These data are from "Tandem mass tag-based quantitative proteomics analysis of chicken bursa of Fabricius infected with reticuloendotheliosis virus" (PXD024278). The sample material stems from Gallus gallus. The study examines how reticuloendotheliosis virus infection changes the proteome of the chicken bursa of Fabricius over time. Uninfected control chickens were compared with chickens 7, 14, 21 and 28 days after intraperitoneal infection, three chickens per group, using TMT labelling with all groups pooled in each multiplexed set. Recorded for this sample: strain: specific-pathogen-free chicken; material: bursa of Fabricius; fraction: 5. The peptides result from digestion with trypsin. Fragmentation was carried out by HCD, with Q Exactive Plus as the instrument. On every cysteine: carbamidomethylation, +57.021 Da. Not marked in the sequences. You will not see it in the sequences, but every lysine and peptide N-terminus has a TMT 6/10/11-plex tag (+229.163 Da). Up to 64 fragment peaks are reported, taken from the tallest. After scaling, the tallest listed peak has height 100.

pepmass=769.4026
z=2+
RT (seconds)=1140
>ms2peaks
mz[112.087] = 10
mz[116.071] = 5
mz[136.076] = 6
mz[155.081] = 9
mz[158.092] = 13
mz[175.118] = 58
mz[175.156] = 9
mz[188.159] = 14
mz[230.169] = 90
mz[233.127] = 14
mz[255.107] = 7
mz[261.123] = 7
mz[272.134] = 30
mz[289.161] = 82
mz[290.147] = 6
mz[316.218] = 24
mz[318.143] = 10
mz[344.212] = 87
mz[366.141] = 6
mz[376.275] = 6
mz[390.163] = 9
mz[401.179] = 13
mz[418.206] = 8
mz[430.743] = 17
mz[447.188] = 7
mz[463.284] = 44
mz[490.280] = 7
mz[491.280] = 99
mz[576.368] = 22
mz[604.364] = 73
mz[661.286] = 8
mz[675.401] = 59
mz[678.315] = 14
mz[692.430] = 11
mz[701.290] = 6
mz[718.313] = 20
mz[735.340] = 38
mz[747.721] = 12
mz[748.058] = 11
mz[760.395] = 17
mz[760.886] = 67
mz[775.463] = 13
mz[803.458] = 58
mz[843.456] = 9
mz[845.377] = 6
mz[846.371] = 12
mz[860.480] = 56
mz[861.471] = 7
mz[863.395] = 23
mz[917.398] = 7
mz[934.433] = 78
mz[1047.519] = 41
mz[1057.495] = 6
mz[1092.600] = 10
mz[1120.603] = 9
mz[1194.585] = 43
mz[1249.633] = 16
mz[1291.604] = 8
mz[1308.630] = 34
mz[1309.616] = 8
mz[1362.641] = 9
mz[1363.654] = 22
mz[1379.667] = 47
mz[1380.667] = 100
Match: NFIAQGPYENR
Reliability: 0.99
Explained intensity: 78% | Observed mass: 1536.791 Da | Order not shown by the fragments: P7-Y8
Marked peaks:
m/z 112.087: immonium R-NH3
m/z 136.076: immonium Y
m/z 155.081: internal-GP
m/z 158.092: y1-NH3
m/z 175.118: y1
m/z 230.169: whole tag
m/z 233.127: internal-PY-CO
m/z 261.123: internal-PY
m/z 272.134: y2-NH3
m/z 289.161: y2
m/z 316.218: a1
m/z 318.143: internal-GPY
m/z 344.212: b1
m/z 390.163: internal-PYE
m/z 401.179: y3-NH3
m/z 418.206: y3
m/z 447.188: internal-GPYE
m/z 463.284: a2
m/z 491.280: b2
m/z 576.368: a3
m/z 604.364: b3
m/z 661.286: y5-NH3
m/z 675.401: b4
m/z 678.315: y5
m/z 718.313: y6-NH3
m/z 735.340: y6
m/z 760.395: precursor-H2O^2
m/z 760.886: precursor-NH3^2
m/z 775.463: a5
m/z 803.458: b5
m/z 843.456: b6-NH3
m/z 846.371: y7-NH3
m/z 860.480: b6
m/z 863.395: y7
m/z 934.433: y8
m/z 1047.519: y9
m/z 1092.600: a8
m/z 1120.603: b8
m/z 1194.585: y10
m/z 1249.633: b9